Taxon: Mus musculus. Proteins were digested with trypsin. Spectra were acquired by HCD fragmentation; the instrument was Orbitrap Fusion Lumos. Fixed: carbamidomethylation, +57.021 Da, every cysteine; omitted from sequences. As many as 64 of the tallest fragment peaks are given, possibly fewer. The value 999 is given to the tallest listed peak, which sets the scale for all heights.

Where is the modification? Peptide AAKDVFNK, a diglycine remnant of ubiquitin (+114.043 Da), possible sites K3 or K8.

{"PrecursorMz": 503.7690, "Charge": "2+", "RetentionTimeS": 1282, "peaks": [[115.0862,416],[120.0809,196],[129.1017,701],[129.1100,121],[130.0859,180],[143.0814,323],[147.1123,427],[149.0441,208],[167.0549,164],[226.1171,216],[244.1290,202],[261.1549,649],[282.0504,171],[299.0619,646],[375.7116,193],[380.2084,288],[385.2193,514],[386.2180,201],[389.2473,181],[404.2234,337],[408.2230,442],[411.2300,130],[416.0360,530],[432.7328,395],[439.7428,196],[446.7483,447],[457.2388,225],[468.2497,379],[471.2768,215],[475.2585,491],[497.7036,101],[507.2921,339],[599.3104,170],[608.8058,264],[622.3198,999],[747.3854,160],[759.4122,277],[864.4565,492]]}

The modification resides on K3; written in full, AAK[GG]DVFNK. What is seen for b3 at 385.2193, y3 at 408.2230 and y5 at 622.3198 fits K3 and does not fit K8.

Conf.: high
Ion assignments: 147.11 [y1], 261.15 [y2], 408.22 [y3], 507.29 [y4], 622.32 [y5], 864.46 [y6], 432.73 [y6++], 468.25 [y7++], 143.08 [b2], 385.22 [b3], 599.31 [b5], 129.10 [y1-H2O], 130.09 [y1-NH3], 244.13 [y2-NH3], 115.09 [a2], 457.24 [K[GG]DV internal], 120.08 [F immonium]